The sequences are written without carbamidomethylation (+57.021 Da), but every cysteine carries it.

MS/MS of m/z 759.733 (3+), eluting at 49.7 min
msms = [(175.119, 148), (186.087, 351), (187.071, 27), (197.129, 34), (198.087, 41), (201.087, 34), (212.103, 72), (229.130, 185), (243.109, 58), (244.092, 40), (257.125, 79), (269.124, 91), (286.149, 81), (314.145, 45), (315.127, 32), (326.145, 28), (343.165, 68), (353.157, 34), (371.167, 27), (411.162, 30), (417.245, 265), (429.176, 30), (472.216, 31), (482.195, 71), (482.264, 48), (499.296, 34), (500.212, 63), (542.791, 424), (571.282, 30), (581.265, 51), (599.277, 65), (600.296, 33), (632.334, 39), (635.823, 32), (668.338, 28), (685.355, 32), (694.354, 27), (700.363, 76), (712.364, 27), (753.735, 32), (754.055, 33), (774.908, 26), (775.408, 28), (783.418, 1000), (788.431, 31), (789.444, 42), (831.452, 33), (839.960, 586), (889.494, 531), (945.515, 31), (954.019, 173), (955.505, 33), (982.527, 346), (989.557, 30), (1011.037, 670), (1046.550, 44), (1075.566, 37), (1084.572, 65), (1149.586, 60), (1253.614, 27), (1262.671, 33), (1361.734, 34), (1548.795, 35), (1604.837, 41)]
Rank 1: AGGAGGEVLPVVADVREPADLER (prob. 99%)
Monoisotopic mass: 2276.1761 Da | Matched intensity: 87% | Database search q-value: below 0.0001 | From protein: Short-chain dehydrogenase/reductase SDR (FRAAL1958, Q0RPC5) | Protein positions: 48-70 | Taxon: Frankia alni | Order not shown by the fragments: A1-G3, P10-V11, A13-D14, V15-E17, P18-D20, L21-E22
Annotated peaks:
m/z 783.418: y14^2
m/z 1011.037: y19^2
m/z 839.960: y15^2
m/z 889.494: y16^2
m/z 542.791: y9^2
m/z 186.087: b3
m/z 982.527: y18^2
m/z 417.245: y3
m/z 229.130: a4
m/z 954.019: y17^2
m/z 175.119: y1
m/z 286.149: y2-18
m/z 257.125: b4
m/z 700.363: y6
m/z 482.195: b7-18
m/z 1084.572: y9
m/z 599.277: b8
m/z 500.212: b7
m/z 243.109: GGAG internal
m/z 581.265: b8-18
m/z 482.264: PVVAD internal
m/z 314.145: b5
m/z 1046.550: y20^2
m/z 244.092: GGE internal
m/z 1548.795: y14-17
m/z 353.157: b6-18
m/z 197.129: PV internal
m/z 754.055: parent-17^3
m/z 831.452: y15-17^2
m/z 753.735: parent-18^3
m/z 635.823: y11^2
m/z 685.355: y12^2
m/z 472.216: a7
m/z 571.282: a8
m/z 775.408: y14-17^2 13C
m/z 694.354: b9-18
m/z 371.167: b6
m/z 1253.614: y11-17
m/z 187.071: GE internal
m/z 712.364: b9
m/z 774.908: y14-17^2

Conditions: This sample is of Frankia alni ACN14a origin. Sample details: strain: ACN14a. Digestion was done with trypsin. Mass spectrometer used: Q Exactive.